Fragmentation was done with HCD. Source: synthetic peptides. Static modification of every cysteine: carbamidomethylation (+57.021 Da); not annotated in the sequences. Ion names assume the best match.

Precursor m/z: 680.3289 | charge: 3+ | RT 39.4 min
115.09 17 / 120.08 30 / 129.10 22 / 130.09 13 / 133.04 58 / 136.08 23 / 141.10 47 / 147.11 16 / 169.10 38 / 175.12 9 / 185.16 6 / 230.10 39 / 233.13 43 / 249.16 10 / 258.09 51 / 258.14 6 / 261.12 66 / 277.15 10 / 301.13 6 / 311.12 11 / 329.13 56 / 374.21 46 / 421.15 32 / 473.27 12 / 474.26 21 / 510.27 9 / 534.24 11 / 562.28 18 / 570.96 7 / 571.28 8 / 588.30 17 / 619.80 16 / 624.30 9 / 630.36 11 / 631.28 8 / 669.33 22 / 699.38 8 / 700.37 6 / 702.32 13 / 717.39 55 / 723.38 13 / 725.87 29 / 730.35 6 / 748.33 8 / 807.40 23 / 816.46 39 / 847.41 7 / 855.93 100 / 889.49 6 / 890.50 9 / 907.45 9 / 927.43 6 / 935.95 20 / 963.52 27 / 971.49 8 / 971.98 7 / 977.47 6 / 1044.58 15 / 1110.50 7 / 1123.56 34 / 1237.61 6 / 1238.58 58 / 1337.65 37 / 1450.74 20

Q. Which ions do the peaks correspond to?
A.
120.08,immonium F
129.10,y(1)-H2O
130.09,y(1)-NH3
133.04,immonium C(cam)
136.08,immonium Y
141.10,a(2)
147.11,y(1)
169.10,b(2)
230.10,internal PC-CO
233.13,internal PY-CO
249.16,internal YL-CO
258.09,internal PC
258.14,y(2)-H2O
261.12,internal PY
277.15,internal YL
301.13,a(3)
311.12,b(3)-H2O
329.13,b(3)
374.21,internal PYL
421.15,internal CPY
473.27,internal PYLV
474.26,y(4)
534.24,internal CPYL
562.28,y(9) 2+
570.96,y(14) 3+
588.30,internal PYLVD
619.80,y(10) 2+
624.30,y(15) 3+
630.36,y(5)
669.33,y(11) 2+
699.38,y(6)-H2O
700.37,y(6)-NH3
702.32,b(6)
717.39,y(6)
725.87,y(12) 2+
748.33,internal PYLVDC
807.40,y(13) 2+
816.46,y(7)
847.41,y(14)-NH3 2+
855.93,y(14) 2+
927.43,y(15)-NH3 2+
935.95,y(15) 2+
963.52,y(8)
1123.56,y(9)
1238.58,y(10)
1337.65,y(11)
1450.74,y(12)

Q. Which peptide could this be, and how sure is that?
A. {"APCPYLVDCFVSRPTEK": "secure, 99%"}